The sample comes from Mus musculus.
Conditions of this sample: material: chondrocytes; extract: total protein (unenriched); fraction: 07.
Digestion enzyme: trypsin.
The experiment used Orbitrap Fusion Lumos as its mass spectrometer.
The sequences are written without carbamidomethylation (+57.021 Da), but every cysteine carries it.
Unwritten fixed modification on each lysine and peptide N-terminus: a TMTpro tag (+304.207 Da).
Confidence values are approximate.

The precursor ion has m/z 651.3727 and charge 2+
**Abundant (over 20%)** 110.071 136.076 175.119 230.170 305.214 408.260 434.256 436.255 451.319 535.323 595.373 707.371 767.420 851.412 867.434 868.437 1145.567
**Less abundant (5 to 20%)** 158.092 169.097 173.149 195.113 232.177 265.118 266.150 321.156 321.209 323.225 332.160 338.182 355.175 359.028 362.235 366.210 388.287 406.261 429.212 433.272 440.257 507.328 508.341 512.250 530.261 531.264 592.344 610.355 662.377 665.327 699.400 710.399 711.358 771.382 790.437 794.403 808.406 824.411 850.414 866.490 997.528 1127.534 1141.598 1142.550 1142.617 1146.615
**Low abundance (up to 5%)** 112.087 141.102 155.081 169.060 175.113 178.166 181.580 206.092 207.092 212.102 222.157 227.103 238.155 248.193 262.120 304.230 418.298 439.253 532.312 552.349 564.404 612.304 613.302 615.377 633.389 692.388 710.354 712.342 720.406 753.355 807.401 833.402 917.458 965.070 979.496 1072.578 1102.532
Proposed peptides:
1. MVGN[+0.9840]SGK [0.99]
Mods: deamidation on N4 | Monoisotopic mass: 1300.7306 Da | Matched intensity: 34% | Bonds covered: 6 of 6 | Protein match: Protein-L-isoaspartate(D-aspartate) O-methyltransferase (Pcmt1, P23506) | Organism: Mus musculus | Order not shown by the fragments: none
Peaks accounted for:
305.214: intact tag
408.260: a1+
436.255: b1+
451.319: y1+
507.328: a2+
508.341: y2+
535.323: b2+
592.344: b3+
595.373: y3+
692.388: y4-H2O+
707.371: b4+
710.399: y4+
767.420: y5+
794.403: b5+
866.490: y6+